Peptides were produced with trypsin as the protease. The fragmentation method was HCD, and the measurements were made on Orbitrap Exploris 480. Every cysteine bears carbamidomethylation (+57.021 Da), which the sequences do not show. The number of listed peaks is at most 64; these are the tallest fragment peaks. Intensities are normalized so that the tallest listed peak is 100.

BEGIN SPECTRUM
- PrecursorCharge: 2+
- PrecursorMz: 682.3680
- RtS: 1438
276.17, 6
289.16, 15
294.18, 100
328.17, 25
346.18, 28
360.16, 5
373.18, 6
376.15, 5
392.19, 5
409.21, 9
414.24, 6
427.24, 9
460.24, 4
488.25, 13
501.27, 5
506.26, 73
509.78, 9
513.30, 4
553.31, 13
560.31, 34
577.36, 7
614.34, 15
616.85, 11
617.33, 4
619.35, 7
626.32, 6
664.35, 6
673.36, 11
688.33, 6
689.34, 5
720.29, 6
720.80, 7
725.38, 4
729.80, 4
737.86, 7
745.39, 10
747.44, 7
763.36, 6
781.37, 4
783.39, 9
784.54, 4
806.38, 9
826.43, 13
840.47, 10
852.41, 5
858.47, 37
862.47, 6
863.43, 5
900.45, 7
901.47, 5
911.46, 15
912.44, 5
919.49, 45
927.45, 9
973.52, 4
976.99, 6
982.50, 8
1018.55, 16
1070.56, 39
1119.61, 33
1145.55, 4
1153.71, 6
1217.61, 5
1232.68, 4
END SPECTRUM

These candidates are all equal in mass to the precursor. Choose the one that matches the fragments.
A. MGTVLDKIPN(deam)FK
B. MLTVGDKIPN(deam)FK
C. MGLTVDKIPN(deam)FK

Chosen: B (MLTVGDKIPN(deam)FK).

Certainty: confident, 99%
Peak assignments: 276.17: y2-H2O, 294.18: y2, 328.17: b3-H2O, 346.18: b3, 360.16: internal-PN(deam)F, 392.19: y3-NH3, 409.21: y3, 414.24: internal-GDKI, 427.24: b4-H2O, 460.24: y8 2+, 488.25: y4-H2O, 501.27: y9-NH3 2+, 506.26: y4, 509.78: y9 2+, 560.31: y10 2+, 616.85: y11 2+, 619.35: y5, 673.36: precursor-H2O 2+, 745.39: b7, 747.44: y6, 840.47: b8-H2O, 858.47: b8, 862.47: y7, 901.47: y8-H2O, 919.49: y8, 1018.55: y9, 1070.56: b10, 1119.61: y10, 1217.61: b11, 1232.68: y11